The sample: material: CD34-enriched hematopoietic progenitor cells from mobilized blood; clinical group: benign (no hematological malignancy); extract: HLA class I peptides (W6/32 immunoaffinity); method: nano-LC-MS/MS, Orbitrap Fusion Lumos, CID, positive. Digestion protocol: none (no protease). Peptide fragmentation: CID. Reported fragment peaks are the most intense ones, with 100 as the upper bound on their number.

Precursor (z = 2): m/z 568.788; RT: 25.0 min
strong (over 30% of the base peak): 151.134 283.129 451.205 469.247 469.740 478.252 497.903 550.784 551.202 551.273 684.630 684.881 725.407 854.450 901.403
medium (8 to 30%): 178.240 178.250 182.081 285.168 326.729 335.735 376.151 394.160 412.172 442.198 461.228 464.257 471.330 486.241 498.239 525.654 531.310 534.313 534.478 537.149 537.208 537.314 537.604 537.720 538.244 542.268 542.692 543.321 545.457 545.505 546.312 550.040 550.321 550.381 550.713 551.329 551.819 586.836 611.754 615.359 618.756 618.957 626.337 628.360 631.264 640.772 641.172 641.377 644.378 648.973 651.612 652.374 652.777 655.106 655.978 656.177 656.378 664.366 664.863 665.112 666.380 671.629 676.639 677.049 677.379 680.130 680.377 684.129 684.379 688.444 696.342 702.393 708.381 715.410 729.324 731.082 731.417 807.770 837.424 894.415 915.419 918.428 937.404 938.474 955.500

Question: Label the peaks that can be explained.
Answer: b7 at 854.450, b6 at 725.407, b8 2+ at 478.252, y2 at 283.129, b8-NH3 2+ at 469.740, b8-H2O 2+ at 469.247, b8 at 955.500, y3-H2O at 394.160, y1 at 182.081, b7-NH3 at 837.424, b8-NH3 at 938.474, b5 at 626.337, y3 at 412.172, b6-NH3 at 708.381, b2 at 285.168

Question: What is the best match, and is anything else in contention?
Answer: QRINNVETY, 0.99

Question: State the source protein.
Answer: Kelch-like protein 6 (KLHL6, Q8WZ60), residues 433 to 441.

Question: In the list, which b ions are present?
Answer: b2, b5, b6, b7 and b8.

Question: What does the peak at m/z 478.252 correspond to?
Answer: Peak m/z 478.252 -> b8 2+: the first 8 residues (QRINNVET), charge 2+.

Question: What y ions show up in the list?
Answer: y1, y2 and y3.